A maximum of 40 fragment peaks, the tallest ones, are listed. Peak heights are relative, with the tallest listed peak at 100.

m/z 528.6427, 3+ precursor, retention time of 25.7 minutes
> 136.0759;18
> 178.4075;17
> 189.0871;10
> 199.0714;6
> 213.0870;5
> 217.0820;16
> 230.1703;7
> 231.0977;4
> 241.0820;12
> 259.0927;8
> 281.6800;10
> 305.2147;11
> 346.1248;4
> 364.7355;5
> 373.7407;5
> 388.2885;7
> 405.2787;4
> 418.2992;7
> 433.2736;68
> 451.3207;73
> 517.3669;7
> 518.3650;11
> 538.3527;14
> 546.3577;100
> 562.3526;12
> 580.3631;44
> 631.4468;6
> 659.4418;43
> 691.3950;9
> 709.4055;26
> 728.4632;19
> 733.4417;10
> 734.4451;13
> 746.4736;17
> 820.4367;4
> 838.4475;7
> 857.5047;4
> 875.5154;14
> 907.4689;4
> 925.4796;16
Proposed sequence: (tmtpro)-QLLSEEEK(tmtpro) (almost certain, 99%)
Modifications: a TMTpro tag on the N-terminus and a TMTpro tag on K8
Molecular formula: C57[13C]14H120N12[15N]4O23
Monoisotopic mass: 1582.9063 Da
Precursor error: -0.0 ppm
Share of listed intensity explained: 83%
Backbone bonds with an ion: 7 of 7
From protein: Dual specificity protein kinase TTK (TTK, P33981)
Organism: Homo sapiens
Peaks accounted for: 189.0871 int SE-CO; 199.0714 int SE-H2O; 217.0820 int SE; 231.0977 int EE-CO; 241.0820 int EE-H2O; 259.0927 int EE; 281.6800 y2-H2O++; 305.2147 intact tag; 346.1248 int SEE; 405.2787 a1+; 433.2736 b1+; 451.3207 y1+; 518.3650 a2+; 546.3577 b2+; 562.3526 y2-H2O+; 580.3631 y2+; 631.4468 a3+; 659.4418 b3+; 691.3950 y3-H2O+; 709.4055 y3+; 728.4632 b4-H2O+; 746.4736 b4+; 820.4367 y4-H2O+; 838.4475 y4+; 857.5047 b5-H2O+; 875.5154 b5+; 907.4689 y5-H2O+; 925.4796 y5+

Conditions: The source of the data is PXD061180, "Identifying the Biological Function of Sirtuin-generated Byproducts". Species: Homo sapiens. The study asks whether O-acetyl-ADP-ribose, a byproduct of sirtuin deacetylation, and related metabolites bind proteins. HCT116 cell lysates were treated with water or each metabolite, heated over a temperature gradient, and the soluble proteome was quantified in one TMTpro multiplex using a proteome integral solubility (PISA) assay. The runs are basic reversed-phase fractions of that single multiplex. Conditions of this sample: strain: HCT116; material: cell lysate; extract: soluble fraction after 48-58 °C heat gradient; multiplexed treatments: water control, O-acetyl-ADP-ribose, ADP-ribose, nicotinamide, NAD, AMP (1 mM each). Digestion of the proteins employed trypsin. The spectra come from Orbitrap Fusion Lumos, and fragmentation was by HCD.